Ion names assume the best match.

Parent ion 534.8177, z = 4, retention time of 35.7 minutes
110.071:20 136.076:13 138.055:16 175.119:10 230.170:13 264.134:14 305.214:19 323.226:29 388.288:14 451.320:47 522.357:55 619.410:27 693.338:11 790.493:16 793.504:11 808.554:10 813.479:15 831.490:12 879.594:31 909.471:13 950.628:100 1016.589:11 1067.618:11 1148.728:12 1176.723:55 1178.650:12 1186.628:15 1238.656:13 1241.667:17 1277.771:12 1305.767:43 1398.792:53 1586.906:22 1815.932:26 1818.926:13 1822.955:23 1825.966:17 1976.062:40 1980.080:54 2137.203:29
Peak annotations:
y1 451.32
y2 522.36
y3 619.41
y5 831.49
y8 1186.63
b2 808.55
b3 879.59
b4 950.63
b6 1176.72
b7 1305.77
y5-H2O 813.48
a6 1148.73
a7 1277.77
tag ion 305.21
ID: (tmtpro)-K(tmtpro)AAAPEEET(-h2o)PAK(tmtpro) (confidence 0.55); alternatively (tmtpro)-K(tmtpro)AAAPEEE(-h2o)TPAK(tmtpro) (confidence 0.35)
Protein match: Neurofilament heavy polypeptide (Nefh, P16884); Residues: 950-961; Taxon: Rattus norvegicus

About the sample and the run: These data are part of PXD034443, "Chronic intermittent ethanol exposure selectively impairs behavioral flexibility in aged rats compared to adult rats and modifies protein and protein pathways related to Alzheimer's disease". Origin (species): Rattus norvegicus. The sample: material: hippocampus; time: aged (70 weeks old at start); tmt mix: ethanol gavage and water gavage rats; fraction: 2. Digestion was done with trypsin. Mass spectrometer: Q Exactive HF.